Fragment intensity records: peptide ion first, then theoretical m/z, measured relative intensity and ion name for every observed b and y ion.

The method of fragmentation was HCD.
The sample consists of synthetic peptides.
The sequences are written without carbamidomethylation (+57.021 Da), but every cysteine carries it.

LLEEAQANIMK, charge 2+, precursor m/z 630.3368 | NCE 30
147.11 1015 (y1)
227.18 5112 (b2)
278.15 1334 (y2)
352.69 75 (y6^2+)
356.22 1138 (b3)
388.21 190 (y7^2+)
391.24 623 (y3)
485.26 455 (b4)
505.28 1535 (y4)
556.30 262 (b5)
573.79 220 (y10^2+)
576.32 2934 (y5)
704.38 2107 (y6)
755.39 78 (b7)
775.41 4248 (y7)
869.44 290 (b8)
904.46 4714 (y8)
982.52 73 (b9)
1033.50 9999 (y9)
1146.58 1328 (y10)

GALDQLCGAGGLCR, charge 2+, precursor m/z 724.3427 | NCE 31
129.07 318 (b2)
175.12 546 (y1)
242.15 1157 (b3)
335.15 587 (y2)
357.18 2036 (b4)
425.69 187 (y8^2+)
448.23 264 (y3)
482.23 34 (y9^2+)
485.24 765 (b5)
505.26 733 (y4)
546.26 88 (y10^2+)
562.28 3188 (y5)
598.32 580 (b6)
633.31 1106 (y6)
660.31 42 (y12^2+)
690.34 5473 (y7)
758.35 128 (b7)
850.37 9999 (y8)
886.41 37 (b9)
963.45 4692 (y9)
1091.51 1566 (y10)
1206.54 1864 (y11)
1319.62 93 (y12)

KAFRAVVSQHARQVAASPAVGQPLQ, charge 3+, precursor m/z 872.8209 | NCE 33
147.08 7319 (y1)
260.16 2812 (y2)
357.21 9999 (y3)
503.31 369 (b4)
542.29 321 (y5)
598.34 220 (b11^2+)
676.39 336 (b12^2+)
789.95 278 (b14^2+)
809.45 275 (y8)
825.47 352 (b15^2+)
860.99 1589 (b16^2+)
904.51 2123 (b17^2+)
988.55 1930 (b19^2+)
1038.08 1126 (b20^2+)
1066.60 2013 (b21^2+)
1130.62 3747 (b22^2+)

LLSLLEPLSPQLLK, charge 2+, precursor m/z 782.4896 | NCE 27
147.11 754 (y1)
227.18 2224 (b2)
260.20 577 (y2)
314.21 2763 (b3)
373.28 145 (y3)
427.29 1999 (b4)
448.28 538 (y8^2+)
540.38 1177 (b5)
598.39 1213 (y5)
669.42 1587 (b6)
685.42 626 (y6)
895.56 9999 (y8)
1024.60 3999 (y9)
1137.69 2132 (y10)
1250.77 316 (y11)
1337.80 936 (y12)

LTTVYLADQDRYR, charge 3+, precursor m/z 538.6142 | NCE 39
175.12 3608 (y1)
215.14 1709 (b2)
247.65 2108 (y3^2+)
305.16 281 (y4^2+)
316.19 191 (b3)
338.18 1540 (y2)
369.19 8525 (y5^2+)
426.70 847 (y6^2+)
462.22 2127 (y7^2+)
494.28 2480 (y3)
518.76 4118 (y8^2+)
600.29 9999 (y9^2+)
649.83 3425 (y10^2+)
700.35 5283 (y11^2+)
737.37 652 (y5)
750.88 2802 (y12^2+)
852.40 197 (y6)
923.43 612 (y7)
1036.52 409 (y8)
1199.58 242 (y9)

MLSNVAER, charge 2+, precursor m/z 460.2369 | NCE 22
175.12 200 (y1)
245.13 2722 (b2)
304.16 235 (y2)
332.16 371 (b3)
338.17 131 (y6^2+)
375.20 1437 (y3)
394.72 343 (y7^2+)
446.21 124 (b4)
474.27 494 (y4)
545.28 266 (b5)
588.31 995 (y5)
616.31 39 (b6)
675.34 9999 (y6)
745.35 19 (b7)
788.43 1857 (y7)

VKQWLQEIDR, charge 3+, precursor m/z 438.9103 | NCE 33
175.12 8920 (y1)
228.17 1699 (b2)
290.15 3376 (y2)
356.23 1488 (b3)
403.23 5688 (y3)
480.25 3899 (y7^2+)
513.29 1143 (b8^2+)
532.27 9999 (y4)
542.31 1280 (b4)
608.33 1761 (y9^2+)
660.33 6708 (y5)
773.42 2325 (y6)